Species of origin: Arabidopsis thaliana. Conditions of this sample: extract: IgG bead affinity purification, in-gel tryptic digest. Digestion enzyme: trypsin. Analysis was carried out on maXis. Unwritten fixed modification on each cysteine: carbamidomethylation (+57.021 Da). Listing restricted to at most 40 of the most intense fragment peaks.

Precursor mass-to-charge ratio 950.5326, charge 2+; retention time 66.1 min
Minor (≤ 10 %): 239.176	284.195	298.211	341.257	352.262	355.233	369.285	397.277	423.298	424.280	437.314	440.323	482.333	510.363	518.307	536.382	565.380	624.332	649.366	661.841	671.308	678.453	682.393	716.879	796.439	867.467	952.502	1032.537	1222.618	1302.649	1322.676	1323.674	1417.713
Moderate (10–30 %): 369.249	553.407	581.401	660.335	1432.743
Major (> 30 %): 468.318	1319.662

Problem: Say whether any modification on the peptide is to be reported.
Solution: No.

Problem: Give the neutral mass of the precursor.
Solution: Subtract 1.00728 from the m/z and multiply the result by 2: 1899.051 Da.

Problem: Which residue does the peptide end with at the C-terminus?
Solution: It is arginine (R).

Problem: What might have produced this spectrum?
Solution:
1. ALLAVLPPEEAFPYTIR, 99%

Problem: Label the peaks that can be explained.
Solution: 284.195 int. LAV; 298.211 b3; 341.257 a4; 369.249 b4; 397.277 int. LLAV; 440.323 a5; 468.318 b5; 553.407 a6; 581.401 b6; 649.366 y5; 660.335 y11++; 671.308 int. PPEEAF; 678.453 b7; 716.879 y12++; 796.439 y6; 867.467 y7; 1222.618 y10; 1302.649 y11-NH3; 1319.662 y11; 1432.743 y12

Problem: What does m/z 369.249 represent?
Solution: m/z 369.249 is b4: the first 4 residues (ALLA), charge 1+.